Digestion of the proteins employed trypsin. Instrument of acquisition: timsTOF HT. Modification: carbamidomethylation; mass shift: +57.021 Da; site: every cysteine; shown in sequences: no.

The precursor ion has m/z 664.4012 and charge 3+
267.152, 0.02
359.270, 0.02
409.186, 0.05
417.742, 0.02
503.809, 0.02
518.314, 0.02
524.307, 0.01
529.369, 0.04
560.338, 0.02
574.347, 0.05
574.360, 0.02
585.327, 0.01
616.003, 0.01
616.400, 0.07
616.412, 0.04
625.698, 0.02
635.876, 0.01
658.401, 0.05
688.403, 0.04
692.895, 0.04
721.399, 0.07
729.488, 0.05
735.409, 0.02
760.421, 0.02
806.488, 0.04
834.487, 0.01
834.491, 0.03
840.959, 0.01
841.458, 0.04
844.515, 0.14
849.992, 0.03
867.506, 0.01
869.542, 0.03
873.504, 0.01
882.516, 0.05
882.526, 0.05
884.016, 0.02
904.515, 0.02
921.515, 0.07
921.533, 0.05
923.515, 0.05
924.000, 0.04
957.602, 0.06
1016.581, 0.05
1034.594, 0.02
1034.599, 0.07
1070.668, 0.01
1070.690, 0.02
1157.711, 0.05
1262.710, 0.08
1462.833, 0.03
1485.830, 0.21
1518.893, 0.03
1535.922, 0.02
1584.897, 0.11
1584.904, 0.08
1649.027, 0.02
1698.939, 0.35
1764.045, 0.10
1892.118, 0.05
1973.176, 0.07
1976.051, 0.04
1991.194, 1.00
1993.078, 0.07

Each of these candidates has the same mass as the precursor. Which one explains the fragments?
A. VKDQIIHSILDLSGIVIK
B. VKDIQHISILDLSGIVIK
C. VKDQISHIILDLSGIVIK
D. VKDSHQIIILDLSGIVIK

Final answer: B, VKDIQHISILDLSGIVIK. Series b and y, matched ions: 21 for A, 23 for B, 18 for C and 18 for D.

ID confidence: 99%
Marked peaks:
mz,ion
359.27,y(3)
417.74,b(7)++
529.37,y(5)
574.35,b(10)++
616.40,y(6)
658.40,prec-H2O+++
688.40,b(12)++
721.40,b(6)
729.49,y(7)
760.42,b(14)++
806.49,a(7)
834.49,b(7)
844.52,y(8)
873.50,y(16)-H2O++
882.52,y(16)++
921.52,b(8)
957.60,y(9)
1016.58,b(9)-H2O
1034.60,b(9)
1070.69,y(10)
1157.71,y(11)
1262.71,b(11)
1462.83,b(13)
1518.89,y(14)-NH3
1535.92,y(14)
1649.03,y(15)
1764.05,y(16)
1892.12,y(17)
1991.19,prec
Probable second peptide in the scan: FFNVTNTGDKPLVLSNVK (3+, m/z 665.03): b(3) 409.19, y(5) 560.34, y(8) 869.54, y(14) 1485.83, y(15) 1584.90, y(16) 1698.94